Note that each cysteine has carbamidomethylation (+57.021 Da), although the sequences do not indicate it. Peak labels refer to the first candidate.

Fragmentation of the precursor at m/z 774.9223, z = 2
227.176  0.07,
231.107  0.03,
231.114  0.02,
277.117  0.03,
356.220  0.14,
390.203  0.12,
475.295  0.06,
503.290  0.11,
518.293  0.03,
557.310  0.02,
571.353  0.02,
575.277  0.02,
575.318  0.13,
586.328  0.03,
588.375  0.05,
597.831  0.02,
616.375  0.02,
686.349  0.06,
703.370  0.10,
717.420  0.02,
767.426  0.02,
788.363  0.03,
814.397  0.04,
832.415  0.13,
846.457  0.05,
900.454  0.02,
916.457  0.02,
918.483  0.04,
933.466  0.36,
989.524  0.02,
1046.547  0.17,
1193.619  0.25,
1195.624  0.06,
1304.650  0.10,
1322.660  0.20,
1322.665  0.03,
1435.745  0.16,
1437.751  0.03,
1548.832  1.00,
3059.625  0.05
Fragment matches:
y3+: 390.203
y4+: 518.293
y5+: 575.318
y6+: 703.370
y7+: 832.415
y8+: 933.466
y9+: 1046.547
y10+: 1193.619
y11+: 1322.660
y12+: 1435.745
b2+: 227.176
b3+: 356.220
b4+: 503.290
b5+: 616.375
b6+: 717.420
b7+: 846.457
y5-H2O+: 557.310
y6-NH3+: 686.349
y7-H2O+: 814.397
y11-H2O+: 1304.650
a4+: 475.295
a5+: 588.375
precursor+: 1548.832
int EF: 277.117
Peptide candidates:
1. LLEFLTEQGKNEK	99%
Chemical formula: C69H113N17O23; Intensity explained: 88%; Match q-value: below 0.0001; Observed mass: 1547.830 Da; Order not shown by the fragments: N11-K13

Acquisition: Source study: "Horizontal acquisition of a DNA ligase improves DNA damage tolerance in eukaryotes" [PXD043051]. The sample is from Adineta vaga. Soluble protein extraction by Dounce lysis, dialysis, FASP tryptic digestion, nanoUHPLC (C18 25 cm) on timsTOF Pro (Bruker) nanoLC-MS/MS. Experimental condition: material: whole animal soluble protein extract. Digestion was done with trypsin. Acquisition instrument: timsTOF Pro.